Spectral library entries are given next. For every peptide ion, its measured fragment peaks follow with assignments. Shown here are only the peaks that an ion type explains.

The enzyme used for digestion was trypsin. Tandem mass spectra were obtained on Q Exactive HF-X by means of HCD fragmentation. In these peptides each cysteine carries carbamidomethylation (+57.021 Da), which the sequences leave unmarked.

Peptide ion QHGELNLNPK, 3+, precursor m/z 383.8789
110.073	81	immonium H
129.104	198	y1-H2O
130.088	79	y1-NH3
147.115	187	y1
200.142	45	int(LN-CO)
226.158	158	y2-H2O
228.138	153	int(LN)
244.169	999	y2
248.118	167	b2-H2O
249.102	390	b2-NH3
266.129	96	b2
305.138	43	b3-H2O
306.123	168	b3-NH3
323.147	52	b3
341.187	119	y3-NH3
342.185	50	int(NLN)
358.214	269	y3
434.185	319	b4-H2O
435.169	373	b4-NH3
452.195	253	b4
471.299	291	y4
547.269	70	b5-H2O
548.257	75	b5-NH3
565.280	101	b5
568.318	230	y5-NH3
585.344	225	y5
661.315	51	b6-H2O
662.300	91	b6-NH3
679.319	46	b6
Posterior probability: 0.99

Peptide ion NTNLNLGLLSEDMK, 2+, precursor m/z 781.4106
129.104	109	y1-H2O
130.088	89	y1-NH3
147.115	191	y1
188.106	260	a2
198.090	90	b2-H2O
216.101	999	b2
278.157	205	y2
312.132	82	b3-H2O
313.118	75	b3-NH3
330.145	231	b3
393.181	112	y3
443.232	189	b4
540.249	77	b5-NH3
609.263	382	y5
653.334	91	b6-NH3
670.362	98	b6
722.349	314	y6
835.431	122	y7
892.457	749	y8
1005.541	337	y9
1119.586	509	y10
1232.669	161	y11
1346.713	132	y12
Posterior probability: 0.99

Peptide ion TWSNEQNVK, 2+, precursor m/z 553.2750
102.056	39	immonium E
129.104	125	y1-H2O
130.089	61	y1-NH3
147.115	117	y1
159.093	276	immonium W
243.114	53	int(QN)
258.111	38	int(EQ)
260.144	861	a2
270.128	59	b2-H2O
288.139	382	b2
360.229	103	y3
459.190	33	int(SNEQ)
471.260	43	y4-NH3
488.291	78	y4
544.267	36	precursor-H2O++
617.336	69	y5
731.380	149	y6
801.389	64	y7-NH3
818.412	999	y7
Posterior probability: 0.99

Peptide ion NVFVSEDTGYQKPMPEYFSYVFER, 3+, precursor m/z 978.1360
120.083	384	immonium F
136.077	55	immonium Y
175.121	93	y1
186.126	999	a2
199.111	45	int(PE-CO)
214.122	662	b2
219.152	178	int(VF-CO)
227.105	39	int(PE)
247.147	87	int(VF)
257.165	69	int(QK)
316.169	45	int(FVS-H2O)
333.196	43	a3
334.183	37	int(FVS)
343.183	36	b3-H2O
361.192	721	b3
451.236	62	y3
460.263	109	b4
550.307	45	y4
668.824	90	y10++
713.370	41	y5
800.401	93	y6
846.916	86	y13++
947.484	120	y7
1020.993	77	y16++
1071.520	134	y17++
1110.550	106	y8
1129.039	107	y18++
1228.562	54	y20-NH3++
1237.078	432	y20++
1286.608	215	y21++
1336.640	233	y10
1351.638	40	b12-NH3
1360.150	311	y22++
1564.736	407	y12
Posterior probability: 0.99